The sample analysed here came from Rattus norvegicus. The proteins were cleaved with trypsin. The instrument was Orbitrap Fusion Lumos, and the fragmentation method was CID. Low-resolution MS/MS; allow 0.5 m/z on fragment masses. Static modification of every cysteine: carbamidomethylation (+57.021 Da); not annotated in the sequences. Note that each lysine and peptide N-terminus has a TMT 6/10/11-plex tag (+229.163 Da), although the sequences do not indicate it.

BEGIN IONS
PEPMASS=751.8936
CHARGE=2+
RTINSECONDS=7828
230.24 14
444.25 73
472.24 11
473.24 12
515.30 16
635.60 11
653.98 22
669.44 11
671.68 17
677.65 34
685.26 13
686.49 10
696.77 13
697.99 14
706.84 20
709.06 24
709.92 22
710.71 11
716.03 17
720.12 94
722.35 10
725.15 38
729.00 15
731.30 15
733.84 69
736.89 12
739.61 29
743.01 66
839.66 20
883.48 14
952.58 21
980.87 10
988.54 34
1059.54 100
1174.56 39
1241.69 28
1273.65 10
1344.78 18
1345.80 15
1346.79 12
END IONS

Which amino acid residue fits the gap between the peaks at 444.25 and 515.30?
Gap of 71.05 observed, consistent with residue mass 71.04 for alanine (A).

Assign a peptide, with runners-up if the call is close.
VDAPLNICESR
P(correct): 0.99

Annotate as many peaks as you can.
444.25 b2+; 515.30 b3+; 743.01 precursor-H2O++; 952.58 b7+; 988.54 y8+; 1059.54 y9+; 1174.56 y10+; 1241.69 b9+

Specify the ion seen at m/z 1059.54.
m/z: 1059.54 | Ion: y9+ | Description: the last 9 residues (APLNICESR), charge 1+